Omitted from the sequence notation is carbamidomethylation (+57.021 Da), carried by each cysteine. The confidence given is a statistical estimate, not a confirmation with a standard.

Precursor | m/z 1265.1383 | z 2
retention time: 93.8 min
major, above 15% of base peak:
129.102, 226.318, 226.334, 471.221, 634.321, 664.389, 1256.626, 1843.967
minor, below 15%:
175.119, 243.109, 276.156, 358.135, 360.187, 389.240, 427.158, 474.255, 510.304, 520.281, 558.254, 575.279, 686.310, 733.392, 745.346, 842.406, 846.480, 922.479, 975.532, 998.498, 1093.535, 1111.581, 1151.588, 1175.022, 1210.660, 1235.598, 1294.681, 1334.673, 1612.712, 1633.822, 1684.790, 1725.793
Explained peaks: {"y2 +EK": 276.156, "y3 +L": 389.240, "y4 +M": 520.281, "y5 +N": 634.321, "y6 +V": 733.392, "y7 +I": 846.480, "y8 +E": 975.532, "y10 +EM": 1235.598, "y11 +V": 1334.673, "y14 +GNK": 1633.822, "y16 +PL": 1843.967, "y16 2+": 922.479, "b4": 471.221, "b5 +S": 558.254, "b6 +Q": 686.310, "b12": 1294.681, "b15 2+ +EME": 842.406, "y1-H2O": 129.102, "parent-NH3 2+": 1256.626, "int. DNQ": 358.135, "int. PLGNK": 510.304}
Top hit: IDNQSQPLGNKVEMEIVNMLEK, 99%
PTMs: none; Formula: C107H181N29O37S2; Monoisotopic mass: 2528.2615 Da; Error: +0.2 ppm; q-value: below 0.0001; Precursor neutral mass: 2528.262 Da

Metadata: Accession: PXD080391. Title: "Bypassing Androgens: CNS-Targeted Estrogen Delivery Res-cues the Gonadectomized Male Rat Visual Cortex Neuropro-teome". Material from Rattus norvegicus was analysed. Sample details: strain: Brown Norway; material: visual cortex; treatment: orchiectomy. Digested with trypsin. The instrument was Orbitrap Exploris 480.